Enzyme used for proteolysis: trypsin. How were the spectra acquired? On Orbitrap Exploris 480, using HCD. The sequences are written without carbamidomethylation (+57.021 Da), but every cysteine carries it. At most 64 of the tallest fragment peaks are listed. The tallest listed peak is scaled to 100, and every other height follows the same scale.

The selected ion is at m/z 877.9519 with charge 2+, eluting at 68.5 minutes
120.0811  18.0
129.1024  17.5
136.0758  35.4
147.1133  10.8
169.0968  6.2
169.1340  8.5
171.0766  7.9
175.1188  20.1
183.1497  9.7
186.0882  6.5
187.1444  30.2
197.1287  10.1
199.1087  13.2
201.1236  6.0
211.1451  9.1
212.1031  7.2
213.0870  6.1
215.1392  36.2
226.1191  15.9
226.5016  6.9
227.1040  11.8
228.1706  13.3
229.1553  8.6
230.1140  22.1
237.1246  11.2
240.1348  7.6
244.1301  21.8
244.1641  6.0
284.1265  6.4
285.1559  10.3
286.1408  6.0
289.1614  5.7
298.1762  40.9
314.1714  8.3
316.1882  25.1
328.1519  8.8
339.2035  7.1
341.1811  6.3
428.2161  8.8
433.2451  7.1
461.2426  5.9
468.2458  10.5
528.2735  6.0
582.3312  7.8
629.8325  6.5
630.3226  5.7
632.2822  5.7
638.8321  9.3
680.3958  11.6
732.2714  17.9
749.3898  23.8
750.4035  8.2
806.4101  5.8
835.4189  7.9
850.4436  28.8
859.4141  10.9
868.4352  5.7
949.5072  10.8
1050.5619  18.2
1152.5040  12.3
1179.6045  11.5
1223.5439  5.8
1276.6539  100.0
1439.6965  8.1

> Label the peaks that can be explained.
175.1188,y1
749.3898,y6
850.4436,y7
949.5072,y8
1050.5619,y9
1179.6045,y10
1276.6539,y11
638.8321,y11 2+
1439.6965,y12
215.1392,b2
316.1882,b3
629.8325,y11-H2O 2+
630.3226,y11-NH3 2+
197.1287,b2-H2O
298.1762,b3-H2O
461.2426,b4-H2O
187.1444,a2
199.1087,int TP
201.1236,int TV
227.1040,int PE
328.1519,int PET
136.0758,imm(Y)

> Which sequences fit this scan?
  TLTYPETVTPYNISR	confident

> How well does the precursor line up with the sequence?
Referenced to the computed m/z of 877.9516, the error is +0.3 ppm.

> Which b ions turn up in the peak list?
b2 and b3.

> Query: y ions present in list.
y1, y6, y7, y8, y9, y10, y11 and y12.